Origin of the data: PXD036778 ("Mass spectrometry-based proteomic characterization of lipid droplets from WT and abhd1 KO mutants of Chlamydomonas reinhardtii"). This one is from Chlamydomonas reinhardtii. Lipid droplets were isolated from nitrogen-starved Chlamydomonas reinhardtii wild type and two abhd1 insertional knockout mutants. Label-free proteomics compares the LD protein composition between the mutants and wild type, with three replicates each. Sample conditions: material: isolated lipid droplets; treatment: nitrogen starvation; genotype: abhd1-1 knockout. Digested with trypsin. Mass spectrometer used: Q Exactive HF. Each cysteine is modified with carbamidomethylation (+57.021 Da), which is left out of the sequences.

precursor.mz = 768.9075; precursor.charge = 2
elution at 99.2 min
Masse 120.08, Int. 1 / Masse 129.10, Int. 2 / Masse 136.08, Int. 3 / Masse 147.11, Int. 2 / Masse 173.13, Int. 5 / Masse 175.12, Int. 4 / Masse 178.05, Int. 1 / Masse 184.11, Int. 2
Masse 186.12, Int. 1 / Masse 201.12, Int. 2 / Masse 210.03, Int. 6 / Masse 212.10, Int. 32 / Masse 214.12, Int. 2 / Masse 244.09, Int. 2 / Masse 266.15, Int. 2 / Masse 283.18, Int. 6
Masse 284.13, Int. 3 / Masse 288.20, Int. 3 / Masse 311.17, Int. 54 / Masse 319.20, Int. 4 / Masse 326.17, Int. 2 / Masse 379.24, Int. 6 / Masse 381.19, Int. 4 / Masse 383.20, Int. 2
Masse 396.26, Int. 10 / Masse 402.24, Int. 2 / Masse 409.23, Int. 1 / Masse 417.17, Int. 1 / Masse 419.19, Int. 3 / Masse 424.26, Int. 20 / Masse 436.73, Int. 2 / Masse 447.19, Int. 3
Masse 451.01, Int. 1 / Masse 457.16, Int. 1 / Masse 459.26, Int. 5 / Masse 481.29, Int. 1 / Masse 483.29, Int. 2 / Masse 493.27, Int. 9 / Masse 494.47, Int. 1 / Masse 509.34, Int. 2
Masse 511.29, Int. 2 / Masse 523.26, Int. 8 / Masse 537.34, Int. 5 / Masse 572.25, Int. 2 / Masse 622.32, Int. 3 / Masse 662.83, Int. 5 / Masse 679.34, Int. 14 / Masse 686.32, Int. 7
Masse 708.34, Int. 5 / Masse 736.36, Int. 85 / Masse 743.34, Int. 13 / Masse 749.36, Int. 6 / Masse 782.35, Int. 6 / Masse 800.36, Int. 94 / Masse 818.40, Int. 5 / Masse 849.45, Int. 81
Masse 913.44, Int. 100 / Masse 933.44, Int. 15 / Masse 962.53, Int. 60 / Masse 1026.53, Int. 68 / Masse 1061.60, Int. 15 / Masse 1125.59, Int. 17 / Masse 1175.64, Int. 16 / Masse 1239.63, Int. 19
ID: SLPNVILGGYGM(+15.99)TAK, probability 99%
Modifications: oxidation on M12
Molecular formula: C68H113N17O21S
Calculated mass: 1535.8018 Da
Bond coverage: 11 of 14
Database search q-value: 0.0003
Protein match: NAD(P) transhydrogenase, mitochondrial (CHLRE_01g054500v5, A8JCP5)
Protein positions: 889-903
Matched peaks: {"129.10": "y1-H2O", "136.08": "Y immonium", "147.11": "y1", "173.13": "a2", "184.11": "PN-CO internal", "186.12": "NV-CO internal", "201.12": "b2", "212.10": "PN internal", "214.12": "NV internal", "311.17": "PNV internal", "319.20": "y3", "424.26": "LPNV internal", "459.26": "y5-CH4SO", "483.29": "a5", "493.27": "b5-H2O", "511.29": "b5", "523.26": "y5", "537.34": "PNVIL internal", "679.34": "y7-CH4SO", "686.32": "y6", "736.36": "y8-CH4SO", "743.34": "y7", "782.35": "y8-H2O", "800.36": "y8", "849.45": "y9-CH4SO", "913.44": "y9", "962.53": "y10-CH4SO", "1026.53": "y10", "1061.60": "y11-CH4SO", "1125.59": "y11", "1175.64": "y12-CH4SO", "1239.63": "y12"}